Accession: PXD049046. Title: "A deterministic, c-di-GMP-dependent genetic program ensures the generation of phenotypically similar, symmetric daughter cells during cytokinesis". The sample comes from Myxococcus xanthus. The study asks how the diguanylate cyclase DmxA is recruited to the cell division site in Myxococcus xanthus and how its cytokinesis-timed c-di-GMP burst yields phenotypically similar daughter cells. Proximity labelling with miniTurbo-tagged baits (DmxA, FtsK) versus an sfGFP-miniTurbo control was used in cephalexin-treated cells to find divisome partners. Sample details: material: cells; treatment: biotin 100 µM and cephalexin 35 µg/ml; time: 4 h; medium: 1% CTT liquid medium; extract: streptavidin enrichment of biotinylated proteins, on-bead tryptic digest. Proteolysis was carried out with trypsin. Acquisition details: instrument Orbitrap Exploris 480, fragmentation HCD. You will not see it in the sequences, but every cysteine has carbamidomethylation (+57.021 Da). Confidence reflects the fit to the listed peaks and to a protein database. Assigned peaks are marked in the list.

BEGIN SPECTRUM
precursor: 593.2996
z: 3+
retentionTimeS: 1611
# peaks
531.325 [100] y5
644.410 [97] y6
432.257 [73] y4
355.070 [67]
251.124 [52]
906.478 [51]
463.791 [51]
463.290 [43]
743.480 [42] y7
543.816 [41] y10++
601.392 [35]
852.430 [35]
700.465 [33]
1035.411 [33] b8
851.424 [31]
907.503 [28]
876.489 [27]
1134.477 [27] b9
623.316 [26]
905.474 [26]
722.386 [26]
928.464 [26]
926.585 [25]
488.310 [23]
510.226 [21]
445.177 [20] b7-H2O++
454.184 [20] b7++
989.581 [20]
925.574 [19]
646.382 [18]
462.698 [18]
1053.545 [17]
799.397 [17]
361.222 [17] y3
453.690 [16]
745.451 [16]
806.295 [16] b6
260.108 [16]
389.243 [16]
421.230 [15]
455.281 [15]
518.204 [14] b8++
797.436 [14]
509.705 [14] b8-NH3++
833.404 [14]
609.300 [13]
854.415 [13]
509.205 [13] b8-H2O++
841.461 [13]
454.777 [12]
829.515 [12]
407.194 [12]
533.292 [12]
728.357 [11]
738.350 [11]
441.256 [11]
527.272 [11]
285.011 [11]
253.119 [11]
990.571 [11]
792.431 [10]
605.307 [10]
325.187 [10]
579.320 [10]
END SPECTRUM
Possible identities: {"N(deam)YEHFNTQVLVASVR": 0.60, "NYEHFN(deam)TQVLVASVR": 0.30, "NYEHFNTQ(deam)VLVASVR": 0.05}
Protein: Probable transaldolase (tal, Q1CZW4)
Residues: 153-167
Protein's organism: Myxococcus xanthus
Observed mass: 1776.877 Da